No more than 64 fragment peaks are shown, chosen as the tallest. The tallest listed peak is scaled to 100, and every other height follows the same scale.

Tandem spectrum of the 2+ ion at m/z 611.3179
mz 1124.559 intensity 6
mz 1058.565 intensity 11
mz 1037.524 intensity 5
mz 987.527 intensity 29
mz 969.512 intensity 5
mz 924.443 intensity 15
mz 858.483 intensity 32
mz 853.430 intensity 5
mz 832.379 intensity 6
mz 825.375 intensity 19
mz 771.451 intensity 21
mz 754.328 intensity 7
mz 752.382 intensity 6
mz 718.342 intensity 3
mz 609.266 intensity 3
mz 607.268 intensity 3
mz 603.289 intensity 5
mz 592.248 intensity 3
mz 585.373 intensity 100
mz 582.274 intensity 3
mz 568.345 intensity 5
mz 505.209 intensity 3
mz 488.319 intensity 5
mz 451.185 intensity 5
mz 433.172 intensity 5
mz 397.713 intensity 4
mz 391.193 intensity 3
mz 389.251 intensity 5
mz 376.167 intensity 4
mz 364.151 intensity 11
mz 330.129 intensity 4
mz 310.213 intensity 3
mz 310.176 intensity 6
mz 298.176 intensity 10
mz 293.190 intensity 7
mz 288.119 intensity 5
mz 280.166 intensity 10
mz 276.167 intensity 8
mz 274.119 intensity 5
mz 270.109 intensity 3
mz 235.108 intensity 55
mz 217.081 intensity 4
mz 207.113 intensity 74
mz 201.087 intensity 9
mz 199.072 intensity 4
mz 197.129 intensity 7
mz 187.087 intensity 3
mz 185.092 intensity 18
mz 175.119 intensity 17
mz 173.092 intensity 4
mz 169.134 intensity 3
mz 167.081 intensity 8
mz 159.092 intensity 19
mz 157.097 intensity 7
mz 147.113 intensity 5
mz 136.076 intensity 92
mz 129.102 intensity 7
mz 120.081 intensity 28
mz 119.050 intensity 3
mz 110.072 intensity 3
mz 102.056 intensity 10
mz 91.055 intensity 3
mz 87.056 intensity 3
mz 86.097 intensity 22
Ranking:
1. YAESWPVITR, probability 99%
Mods: none
Error: +1.9 ppm
Explained intensity: 73%
Neutral mass: 1220.621 Da
Stretches of unproven order: none
Fragment assignments: 175.119 [y1], 276.167 [y2], 389.251 [y3], 488.319 [y4], 585.373 [y5], 293.190 [y5++], 771.451 [y6], 858.483 [y7], 987.527 [y8], 1058.565 [y9], 235.108 [b2], 364.151 [b3], 451.185 [b4], 568.345 [y5-NH3], 969.512 [y8-H2O], 433.172 [b4-H2O], 207.113 [a2], 169.134 [internal PV-CO], 173.092 [internal AE-CO], 197.129 [internal PV], 199.072 [internal ES-H2O], 201.087 [internal AE], 217.081 [internal ES], 270.109 [internal AES-H2O], 274.119 [internal SW], 288.119 [internal AES], 310.213 [internal PVI], 86.097 [L/I immonium], 102.056 [E immonium], 136.076 [Y immonium], 159.092 [W immonium]

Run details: organism=Paracoccus denitrificans PD1222. Sample conditions: strain: PD1222; material: cells; time: mid-exponential phase; extract: SDS lysate, tryptic peptides (SP3). The sample was digested using trypsin. Source instrument: Q Exactive.